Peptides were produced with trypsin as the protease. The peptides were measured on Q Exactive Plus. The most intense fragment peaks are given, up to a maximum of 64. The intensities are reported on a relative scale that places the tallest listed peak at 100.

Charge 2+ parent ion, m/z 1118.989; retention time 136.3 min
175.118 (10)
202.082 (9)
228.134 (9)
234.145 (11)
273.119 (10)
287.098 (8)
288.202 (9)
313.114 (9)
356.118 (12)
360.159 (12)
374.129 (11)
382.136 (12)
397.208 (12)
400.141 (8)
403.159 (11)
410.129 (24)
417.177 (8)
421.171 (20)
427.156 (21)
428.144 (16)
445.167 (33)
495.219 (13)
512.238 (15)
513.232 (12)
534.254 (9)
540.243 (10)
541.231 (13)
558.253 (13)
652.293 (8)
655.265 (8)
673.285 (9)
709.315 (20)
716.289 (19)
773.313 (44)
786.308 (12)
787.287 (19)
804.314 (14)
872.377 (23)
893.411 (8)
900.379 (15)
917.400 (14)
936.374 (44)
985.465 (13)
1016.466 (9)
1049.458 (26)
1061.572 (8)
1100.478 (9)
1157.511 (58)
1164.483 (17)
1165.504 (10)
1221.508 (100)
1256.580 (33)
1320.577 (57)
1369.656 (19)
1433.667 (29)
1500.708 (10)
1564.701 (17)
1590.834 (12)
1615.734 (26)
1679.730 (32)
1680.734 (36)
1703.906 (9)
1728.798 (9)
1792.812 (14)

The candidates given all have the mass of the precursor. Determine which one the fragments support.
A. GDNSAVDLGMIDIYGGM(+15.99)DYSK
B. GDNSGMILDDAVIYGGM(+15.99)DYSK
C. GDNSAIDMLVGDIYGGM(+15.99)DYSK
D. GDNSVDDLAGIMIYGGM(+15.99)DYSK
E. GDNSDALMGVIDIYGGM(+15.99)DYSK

Final answer: C, GDNSAIDMLVGDIYGGM(+15.99)DYSK. Compare the matched b and y ions: 12 for A, 9 for B, 22 for C, 9 for D and 14 for E.

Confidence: 0.99
Ions assigned: internal NS at 202.082; y2 at 234.145; internal NSA at 273.119; b3 at 287.098; b4-H2O at 356.118; internal IDM at 360.159; b4 at 374.129; y3 at 397.208; b5-H2O at 427.156; b5-NH3 at 428.144; b5 at 445.167; y4 at 512.238; b6-H2O at 540.243; b6-NH3 at 541.231; b6 at 558.253; y6-CH4SO at 652.293; b7-H2O at 655.265; b7 at 673.285; y7-CH4SO at 709.315; y6 at 716.289; y7 at 773.313; b8-H2O at 786.308; b8-NH3 at 787.287; b8 at 804.314; y8-CH4SO at 872.377; b9-NH3 at 900.379; b9 at 917.400; y8 at 936.374; y9-CH4SO at 985.465; b10 at 1016.466; y9 at 1049.458; y11-CH4SO at 1157.511; y10 at 1164.483; y11 at 1221.508; y12-CH4SO at 1256.580; y12 at 1320.577; y13-CH4SO at 1369.656; y13 at 1433.667; y14-CH4SO at 1500.708; y14 at 1564.701; y15-CH4SO at 1615.734; y15 at 1679.730; y15 13C at 1680.734; y16 at 1792.812